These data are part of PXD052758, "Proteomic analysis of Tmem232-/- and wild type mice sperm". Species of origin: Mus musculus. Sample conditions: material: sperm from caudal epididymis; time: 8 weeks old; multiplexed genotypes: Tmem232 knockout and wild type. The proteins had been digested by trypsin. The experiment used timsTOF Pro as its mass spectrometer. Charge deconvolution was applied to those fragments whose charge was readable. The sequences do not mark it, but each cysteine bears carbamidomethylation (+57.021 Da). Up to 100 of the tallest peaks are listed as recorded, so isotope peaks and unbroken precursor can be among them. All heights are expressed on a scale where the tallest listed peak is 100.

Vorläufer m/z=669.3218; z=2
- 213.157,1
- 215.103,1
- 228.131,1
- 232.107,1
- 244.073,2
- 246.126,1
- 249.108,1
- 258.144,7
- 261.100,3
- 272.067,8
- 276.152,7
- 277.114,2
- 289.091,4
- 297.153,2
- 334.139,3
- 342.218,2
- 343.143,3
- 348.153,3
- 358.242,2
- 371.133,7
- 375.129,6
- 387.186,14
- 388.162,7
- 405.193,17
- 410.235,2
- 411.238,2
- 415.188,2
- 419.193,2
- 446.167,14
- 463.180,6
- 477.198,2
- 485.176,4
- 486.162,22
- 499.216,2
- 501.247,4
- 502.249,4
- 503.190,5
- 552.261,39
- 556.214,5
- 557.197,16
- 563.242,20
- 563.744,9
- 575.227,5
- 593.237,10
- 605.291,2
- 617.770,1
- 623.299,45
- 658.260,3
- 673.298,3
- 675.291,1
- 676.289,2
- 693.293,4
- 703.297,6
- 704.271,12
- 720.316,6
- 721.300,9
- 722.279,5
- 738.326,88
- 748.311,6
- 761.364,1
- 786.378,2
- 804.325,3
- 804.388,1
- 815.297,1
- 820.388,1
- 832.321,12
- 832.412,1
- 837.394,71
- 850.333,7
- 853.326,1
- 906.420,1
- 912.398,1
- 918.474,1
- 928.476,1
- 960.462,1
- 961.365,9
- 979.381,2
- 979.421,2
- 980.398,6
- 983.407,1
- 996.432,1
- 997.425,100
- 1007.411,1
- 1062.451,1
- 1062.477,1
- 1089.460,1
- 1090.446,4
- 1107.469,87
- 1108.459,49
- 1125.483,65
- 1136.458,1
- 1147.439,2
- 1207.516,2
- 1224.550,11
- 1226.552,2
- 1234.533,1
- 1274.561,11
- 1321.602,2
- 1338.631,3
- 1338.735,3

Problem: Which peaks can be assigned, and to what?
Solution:
y_8: 997.425
y_6: 738.326
y_9-H2O: 1107.469
y_7: 837.394
y_9: 1125.483
y_9-NH3: 1108.459
y_5: 623.299
y_4: 552.261
y_9++: 563.242
y_3: 405.193
internal CVDA: 446.167
y_3-H2O: 387.186
y_10: 1224.550
y_9++ 13C: 563.744
y_6-NH3: 721.300
y_2-H2O: 258.144
internal VQC: 388.162
y_2: 276.152
y_8-NH3: 980.398
internal DAFE: 463.180
internal CVD: 375.129
y_6-H2O: 720.316
internal QCVD: 503.190
b_4: 501.247
internal DAF: 334.139
internal AFE: 348.153
internal AFEE: 477.198
y_10-NH3: 1207.516
y_8++: 499.216
y_8-H2O: 979.421
internal FE: 277.114
b_7: 786.378
y_5-H2O: 605.291
internal VQ: 228.131
b_9: 1062.477
internal VD: 215.103
b_2: 213.157

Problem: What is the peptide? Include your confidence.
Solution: {"LVQCVDAFEEK": "firm"}

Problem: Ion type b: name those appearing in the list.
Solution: b2, b4, b7 and b9.

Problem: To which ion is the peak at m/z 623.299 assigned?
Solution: Peak at m/z 623.299, assigned y_5: the last 5 residues (AFEEK), charge 1+.